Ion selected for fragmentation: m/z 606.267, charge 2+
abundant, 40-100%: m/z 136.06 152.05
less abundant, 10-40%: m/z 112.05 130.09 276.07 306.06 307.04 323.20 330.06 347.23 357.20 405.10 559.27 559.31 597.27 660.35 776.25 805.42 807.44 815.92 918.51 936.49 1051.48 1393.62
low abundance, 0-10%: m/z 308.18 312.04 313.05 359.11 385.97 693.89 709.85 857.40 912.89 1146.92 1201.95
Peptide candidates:
1. C(+57.02)DEFTPDSLK (prob. 0.99)
Chemical formula: C51H78N12O20S
Bond coverage: 6 of 9
Protein: Uncharacterized Nudix hydrolase YfcD (yfcD, P65558)
Species: Escherichia coli
Peak assignments: 130.09 -> y1-NH3, 276.07 -> b2, 347.23 -> y3, 405.10 -> b3, 559.31 -> y5, 597.27 -> precursor-H2O^2, 660.35 -> y6, 807.44 -> y7, 1051.48 -> y9

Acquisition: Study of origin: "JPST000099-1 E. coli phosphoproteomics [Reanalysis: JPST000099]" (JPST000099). The sample was obtained from Escherichia coli. Proteins were proteolysed with trypsin. Instrument of acquisition: TripleTOF 5600.